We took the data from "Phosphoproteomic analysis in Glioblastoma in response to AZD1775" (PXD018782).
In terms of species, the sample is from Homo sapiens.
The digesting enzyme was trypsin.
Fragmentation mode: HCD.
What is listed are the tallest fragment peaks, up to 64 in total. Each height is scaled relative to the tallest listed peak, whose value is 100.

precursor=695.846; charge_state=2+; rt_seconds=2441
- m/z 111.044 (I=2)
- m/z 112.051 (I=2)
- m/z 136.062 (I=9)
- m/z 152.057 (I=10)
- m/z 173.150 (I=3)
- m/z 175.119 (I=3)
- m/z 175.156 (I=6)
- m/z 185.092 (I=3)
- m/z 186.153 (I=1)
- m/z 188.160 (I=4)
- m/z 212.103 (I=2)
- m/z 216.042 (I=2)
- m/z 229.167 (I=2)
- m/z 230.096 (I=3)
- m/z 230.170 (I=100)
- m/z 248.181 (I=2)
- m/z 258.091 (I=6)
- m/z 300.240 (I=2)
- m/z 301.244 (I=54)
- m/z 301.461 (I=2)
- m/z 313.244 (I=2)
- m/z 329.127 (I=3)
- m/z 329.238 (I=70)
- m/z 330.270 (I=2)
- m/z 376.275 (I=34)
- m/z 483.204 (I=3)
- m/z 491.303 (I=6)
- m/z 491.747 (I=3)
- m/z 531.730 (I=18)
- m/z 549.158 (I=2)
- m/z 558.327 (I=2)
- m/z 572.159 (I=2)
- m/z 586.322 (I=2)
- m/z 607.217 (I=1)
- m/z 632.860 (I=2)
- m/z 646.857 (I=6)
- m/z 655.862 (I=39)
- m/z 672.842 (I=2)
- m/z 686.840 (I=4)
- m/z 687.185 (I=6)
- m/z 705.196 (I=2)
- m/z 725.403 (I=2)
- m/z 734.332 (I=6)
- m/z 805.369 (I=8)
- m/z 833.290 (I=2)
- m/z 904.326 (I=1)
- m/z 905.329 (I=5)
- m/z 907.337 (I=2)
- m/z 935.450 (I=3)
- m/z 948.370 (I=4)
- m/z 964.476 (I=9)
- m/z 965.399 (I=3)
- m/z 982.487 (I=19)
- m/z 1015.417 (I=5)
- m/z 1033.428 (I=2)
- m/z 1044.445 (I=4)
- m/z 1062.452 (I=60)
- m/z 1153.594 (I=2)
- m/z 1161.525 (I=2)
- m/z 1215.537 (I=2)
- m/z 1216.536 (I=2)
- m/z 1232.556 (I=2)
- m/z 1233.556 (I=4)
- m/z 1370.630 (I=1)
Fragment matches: 376.275: y1 +K[+229.1629], 491.303: y2 +D, 734.332: y3 +Y[+79.9663], 805.369: y4 +A, 965.399: y5 +C[+57.0215], 483.204: y5++, 1062.452: y6 +P, 531.730: y6++, 329.238: b1 +[+229.1629]-V, 586.322: b3 +PC[+57.0215], 1015.417: b6 +AY[+79.9663]D, 948.370: y5-NH3, 1044.445: y6-H2O, 301.244: a1, 558.327: a3, 646.857: prec-H3PO4++, 686.840: prec-H2O++, 230.096: internal-PC[+57.0215]-CO, 258.091: internal-PC[+57.0215], 329.127: internal-PC[+57.0215]A, 572.159: internal-PC[+57.0215]AY[+79.9663], 687.185: internal-PC[+57.0215]AY[+79.9663]D, 216.042: Y(ph) immonium, 230.170: intact tag
Best hit: [+229.1629]-VPC[+57.0215]AY[+79.9663]DK[+229.1629] (99%)
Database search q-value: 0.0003
Order not fixed by the main ion series: none